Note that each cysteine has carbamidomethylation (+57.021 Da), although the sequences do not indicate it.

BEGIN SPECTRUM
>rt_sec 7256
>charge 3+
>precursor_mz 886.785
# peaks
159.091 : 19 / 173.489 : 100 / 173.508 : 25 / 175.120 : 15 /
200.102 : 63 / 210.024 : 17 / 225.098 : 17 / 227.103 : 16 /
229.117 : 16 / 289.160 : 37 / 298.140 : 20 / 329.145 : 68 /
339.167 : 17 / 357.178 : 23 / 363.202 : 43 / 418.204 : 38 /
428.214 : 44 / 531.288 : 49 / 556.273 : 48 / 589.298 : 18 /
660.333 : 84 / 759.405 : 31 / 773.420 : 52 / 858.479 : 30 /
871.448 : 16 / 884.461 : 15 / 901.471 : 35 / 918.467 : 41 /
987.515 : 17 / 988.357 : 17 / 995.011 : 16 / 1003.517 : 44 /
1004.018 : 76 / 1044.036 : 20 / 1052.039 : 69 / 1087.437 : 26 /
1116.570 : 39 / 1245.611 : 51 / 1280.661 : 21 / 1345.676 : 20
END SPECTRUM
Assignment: AQEVQPPPAPEAVVESQQLEIENR (99%)
PTMs: none; Elemental formula: C114H184N32O41; Backbone bonds with an ion: 15 of 23; Source protein: Signal transducer and activator of transcription 2 (Stat2, Q9WVL2); Measured neutral mass: 2657.333 Da; Residues whose order the peaks leave open: A1-Q2, P7-A9, P10-V14, S16-Q17
Assigned peaks: y5+ at 660.333; y18++ iso1 at 1004.018; y19++ at 1052.039; b3+ at 329.145; b2+ at 200.102; y6+ at 773.420; y10+ at 1245.611; y4+ at 531.288; b5+ at 556.273; y18++ at 1003.517; b4+ at 428.214; internal PPPA at 363.202; b9+ at 918.467; y9+ at 1116.570; y3+ at 418.204; y2+ at 289.160; y7+ at 901.471; internal QEV at 357.178; internal APE at 298.140; internal PPPAPE at 589.298; internal QEV-H2O at 339.167; y18-NH3++ at 995.011; internal EV at 229.117; internal PE at 227.103; y1+ at 175.120; y7-NH3+ at 884.461

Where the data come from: The sample analysed here came from Mus musculus. Proteins were subjected to digestion with trypsin. Peptides were fragmented with HCD and the spectra were recorded on Orbitrap Fusion Lumos.